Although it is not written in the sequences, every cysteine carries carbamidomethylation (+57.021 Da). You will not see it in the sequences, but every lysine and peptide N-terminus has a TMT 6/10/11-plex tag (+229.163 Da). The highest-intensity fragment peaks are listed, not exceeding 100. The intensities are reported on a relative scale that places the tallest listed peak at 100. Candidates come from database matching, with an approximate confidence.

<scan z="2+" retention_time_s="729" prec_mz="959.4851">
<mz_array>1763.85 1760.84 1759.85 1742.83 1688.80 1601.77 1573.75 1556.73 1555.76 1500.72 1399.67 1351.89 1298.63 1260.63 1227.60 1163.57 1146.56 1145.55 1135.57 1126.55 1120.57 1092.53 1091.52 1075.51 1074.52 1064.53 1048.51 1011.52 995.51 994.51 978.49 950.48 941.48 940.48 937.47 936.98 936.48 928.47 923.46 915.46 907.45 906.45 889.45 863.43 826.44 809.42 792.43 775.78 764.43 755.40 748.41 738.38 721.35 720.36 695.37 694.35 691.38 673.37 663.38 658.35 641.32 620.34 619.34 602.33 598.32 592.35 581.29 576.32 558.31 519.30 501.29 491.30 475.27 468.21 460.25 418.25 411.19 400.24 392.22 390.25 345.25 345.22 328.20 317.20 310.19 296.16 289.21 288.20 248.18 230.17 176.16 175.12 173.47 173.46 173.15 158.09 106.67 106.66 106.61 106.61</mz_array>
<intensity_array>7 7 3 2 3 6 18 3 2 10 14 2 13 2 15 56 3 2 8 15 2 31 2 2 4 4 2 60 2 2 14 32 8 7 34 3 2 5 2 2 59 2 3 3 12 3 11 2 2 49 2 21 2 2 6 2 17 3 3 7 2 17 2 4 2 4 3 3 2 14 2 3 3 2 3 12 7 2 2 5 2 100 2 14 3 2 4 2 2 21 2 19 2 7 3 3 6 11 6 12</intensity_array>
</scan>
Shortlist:
- STTTATDANAPPTDGLR, 99%
Modifications: only the fixed ones; Molecular formula: C76[13C]4H133N22[15N]O31; Calculated mass: 1916.9642 Da; Error: -4.5 ppm; Bonds covered: 15 of 16; From protein: ABC transporter domain-containing protein (CTHT_0043490, G0S8U8); Protein positions: 1264-1280; Protein's organism: Chaetomium thermophilum; Precursor neutral mass: 1916.956 Da
Peak labels:
ion	m/z
y3	345.22
y10	1011.52
b7	907.45
b10	1163.57
y7	755.40
precursor-H2O++	950.48
b9	1092.53
tag ion	230.17
y7-NH3	738.38
y1	175.12
b14	1573.75
b5	691.38
b4	620.34
y11	1126.55
y12	1227.60
y14	1399.67
b1	317.20
b8	978.49
b3	519.30
y13	1298.63
b2	418.25
y8	826.44
b6	792.43
y15	1500.72
y9 iso1	941.48
a10	1135.57
y9	940.48
y6	658.35
int(PPTD)	411.19
y16	1601.77
a2	390.25
b4-H2O	602.33
b9-H2O	1074.52
a9	1064.53
a1	289.21
a4	592.35
b7-H2O	889.45
int(PPTDGL)	581.29
a3	491.30
b10-H2O iso1	1146.56
y8-NH3	809.42
a5	663.38
y4	460.25
y1-NH3	158.09
b14-NH3	1556.73
b5-H2O	673.37
b11	1260.63
y9-NH3	923.46
b10-H2O	1145.55
y3-NH3	328.20
b3-H2O	501.29
a6	764.43
b9-NH3	1075.51
y6-NH3	641.32
int(PPT)	296.16
b2-H2O	400.24
y2	288.20
int(PPTDG)	468.21

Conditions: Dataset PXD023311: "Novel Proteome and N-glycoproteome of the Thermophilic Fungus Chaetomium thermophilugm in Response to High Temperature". The sample was obtained from Thermochaetoides thermophila. Recorded for this sample: strain: CGMCC 3.17990; material: mycelium; medium: CCM medium; time: 3 days growth; temperature: 30, 50 and 55 °C mixed in one TMT set; fraction: 6. The proteins underwent trypsin digestion. MS2 spectra: HCD, acquired on Q Exactive Plus.